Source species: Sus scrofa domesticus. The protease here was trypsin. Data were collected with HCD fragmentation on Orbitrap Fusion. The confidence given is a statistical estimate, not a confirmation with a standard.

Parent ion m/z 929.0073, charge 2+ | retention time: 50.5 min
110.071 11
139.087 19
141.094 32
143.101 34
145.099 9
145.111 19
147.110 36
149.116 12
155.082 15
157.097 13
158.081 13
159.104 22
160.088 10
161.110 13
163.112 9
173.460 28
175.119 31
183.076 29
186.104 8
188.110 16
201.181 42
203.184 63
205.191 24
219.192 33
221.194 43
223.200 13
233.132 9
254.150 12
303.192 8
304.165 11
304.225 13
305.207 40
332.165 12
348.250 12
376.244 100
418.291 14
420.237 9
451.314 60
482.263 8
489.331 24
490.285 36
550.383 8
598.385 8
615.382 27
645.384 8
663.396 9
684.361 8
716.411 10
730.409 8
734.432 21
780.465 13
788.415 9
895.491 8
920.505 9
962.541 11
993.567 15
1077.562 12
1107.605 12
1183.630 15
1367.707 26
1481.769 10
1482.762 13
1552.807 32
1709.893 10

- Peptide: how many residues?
  Peptide length = 12 residues.

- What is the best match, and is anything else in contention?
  {"[iTRAQ8plex]-ALSSALDDTEVK[iTRAQ8plex]": "90%"}

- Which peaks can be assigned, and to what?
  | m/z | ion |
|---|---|
| 451.314 | y1 |
| 550.383 | y2 |
| 780.465 | y4 |
| 895.491 | y5 |
| 1481.769 | y11 |
| 376.244 | b1 |
| 489.331 | b2 |
| 663.396 | b4 |
| 734.432 | b5 |
| 962.541 | b7 |
| 1077.562 | b8 |
| 645.384 | b4-H2O |
| 716.411 | b5-H2O |
| 348.250 | a1 |
| 920.505 | precursor-NH3 2+ |
| 1482.762 | y11 iso1 |

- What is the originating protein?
  Vesicle-associated membrane protein-associated protein B (VAPB, A5GFS8), residues 156 to 167; it is shared, with other genes numbering 9.

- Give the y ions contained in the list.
  y1, y2, y4, y5 and y11.

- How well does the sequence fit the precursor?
  The mass error is -18.9 ppm, as the calculated m/z is 929.0249.

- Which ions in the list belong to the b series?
  b1, b2, b4, b5, b7 and b8.